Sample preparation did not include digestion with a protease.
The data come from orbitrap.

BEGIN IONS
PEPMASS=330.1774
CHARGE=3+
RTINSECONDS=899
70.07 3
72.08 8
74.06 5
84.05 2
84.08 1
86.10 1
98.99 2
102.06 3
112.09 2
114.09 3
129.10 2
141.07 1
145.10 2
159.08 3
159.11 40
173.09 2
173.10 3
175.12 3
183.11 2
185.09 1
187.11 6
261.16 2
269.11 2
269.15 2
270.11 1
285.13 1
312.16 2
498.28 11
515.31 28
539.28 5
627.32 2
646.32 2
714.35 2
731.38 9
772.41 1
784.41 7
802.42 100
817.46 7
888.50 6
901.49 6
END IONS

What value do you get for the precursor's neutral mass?
In daltons, 987.510, from (m/z − 1.00728) × 3.

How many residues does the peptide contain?
A total of 9 residues.

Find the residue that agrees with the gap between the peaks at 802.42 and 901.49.
Taking the difference yields 99.07, in agreement with valine (V), residue mass 99.07.

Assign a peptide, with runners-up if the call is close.
SVASEPRSR
ID confidence: almost certain

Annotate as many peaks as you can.
802.42 y7 | 159.11 a2 | 515.31 y4 | 498.28 y4-NH3 | 731.38 y6 | 72.08 V immonium | 784.41 y7-H2O | 901.49 y8 | 187.11 b2 | 70.07 P immonium | 175.12 y1 | 102.06 E immonium | 159.08 internal AS | 627.32 y5-NH3 | 84.05 E-H2O immonium | 112.09 R-NH3 immonium | 714.35 y6-NH3 | 141.07 internal AS-H2O

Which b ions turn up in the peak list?
b2.